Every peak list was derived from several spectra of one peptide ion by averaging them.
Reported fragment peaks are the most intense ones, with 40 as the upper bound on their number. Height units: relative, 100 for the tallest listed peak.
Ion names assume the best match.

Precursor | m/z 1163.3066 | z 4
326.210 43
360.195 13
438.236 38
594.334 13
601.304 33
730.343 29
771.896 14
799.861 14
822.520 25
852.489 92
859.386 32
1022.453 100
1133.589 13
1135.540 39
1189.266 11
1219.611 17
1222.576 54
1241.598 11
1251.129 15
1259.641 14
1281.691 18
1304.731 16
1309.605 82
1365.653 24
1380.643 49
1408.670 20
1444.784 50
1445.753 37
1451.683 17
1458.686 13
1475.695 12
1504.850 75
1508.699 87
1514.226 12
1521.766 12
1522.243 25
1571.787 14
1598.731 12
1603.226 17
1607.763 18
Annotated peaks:
438.24 → y3 +YQK
601.30 → y4 +Y
730.34 → y5 +E
859.39 → y6 +E
1022.45 → y7 +Y
1135.54 → y8 +I
1222.58 → y9 +S
1309.61 → y10 +S
1380.64 → y11 +A
1451.68 → y12 +A
1508.70 → y13 +G
1607.76 → y14 +V
1281.69 → b12
1444.78 → b13 +Y
1522.24 → b27^2
1571.79 → b28^2 +V
ID: LLSPEVANDKTLYPDAETIKN[+0.9840]GEWQNDVGAASSIYEEYYQK
P(correct): 0.75
Competing matches: LLSPEVANDKTLYPDAETIKNGEWQN[+0.9840]DVGAASSIYEEYYQK [0.10]; LLSPEVAN[+0.9840]DKTLYPDAETIKNGEWQNDVGAASSIYEEYYQK [0.05]
The site of the modification is ambiguous.
Organism: Escherichia coli

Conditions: Origin (species): Escherichia coli. Frag. method: HCD.